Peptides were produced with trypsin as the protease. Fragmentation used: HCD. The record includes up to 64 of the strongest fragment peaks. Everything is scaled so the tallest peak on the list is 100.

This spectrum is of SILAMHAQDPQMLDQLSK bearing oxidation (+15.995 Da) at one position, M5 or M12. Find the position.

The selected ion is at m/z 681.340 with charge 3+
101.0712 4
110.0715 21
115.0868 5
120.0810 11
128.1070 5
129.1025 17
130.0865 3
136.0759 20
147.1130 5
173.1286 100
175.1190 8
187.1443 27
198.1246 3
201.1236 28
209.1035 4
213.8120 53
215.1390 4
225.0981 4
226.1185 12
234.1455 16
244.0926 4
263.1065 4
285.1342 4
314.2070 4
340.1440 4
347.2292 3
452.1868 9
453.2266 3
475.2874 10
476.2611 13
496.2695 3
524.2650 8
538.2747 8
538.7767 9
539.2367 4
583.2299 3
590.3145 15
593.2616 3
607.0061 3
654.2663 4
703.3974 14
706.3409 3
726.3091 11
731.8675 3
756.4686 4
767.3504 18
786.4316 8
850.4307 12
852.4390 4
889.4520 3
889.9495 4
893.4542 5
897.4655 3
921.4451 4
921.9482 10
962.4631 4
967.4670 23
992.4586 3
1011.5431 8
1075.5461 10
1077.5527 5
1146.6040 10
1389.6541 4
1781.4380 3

ion(s): y9++ at 538.2747, b9+ at 967.4670 and y9+ at 1075.5461 | fits: M12 | does not fit: M5. The modification resides on M12; written in full, SILAMHAQDPQM[+15.9949]LDQLSK.

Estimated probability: 0.99
Identified fragments:
- 101.0712: imm(Q)
- 110.0715: imm(H)
- 129.1025: y1-H2O+
- 130.0865: y1-NH3+
- 147.1130: y1+
- 173.1286: a2+
- 198.1246: PQ-CO internal
- 201.1236: b2+
- 209.1035: HA internal
- 226.1185: PQ internal
- 234.1455: y2+
- 244.0926: QD internal
- 314.2070: b3+
- 340.1440: AMH internal
- 347.2292: y3+
- 452.1868: HAQD internal
- 453.2266: LAMH internal
- 475.2874: y4+
- 538.2747: y9++
- 538.7767: y9++ 13C
- 590.3145: y5+
- 703.3974: y6+
- 786.4316: y7-CH4SO+
- 850.4307: y7+
- 852.4390: b8+
- 889.4520: y16-CH4SO++
- 889.9495: y16-CH4SO++ 13C
- 921.4451: y16++
- 967.4670: b9+
- 1011.5431: y9-CH4SO+
- 1075.5461: y9+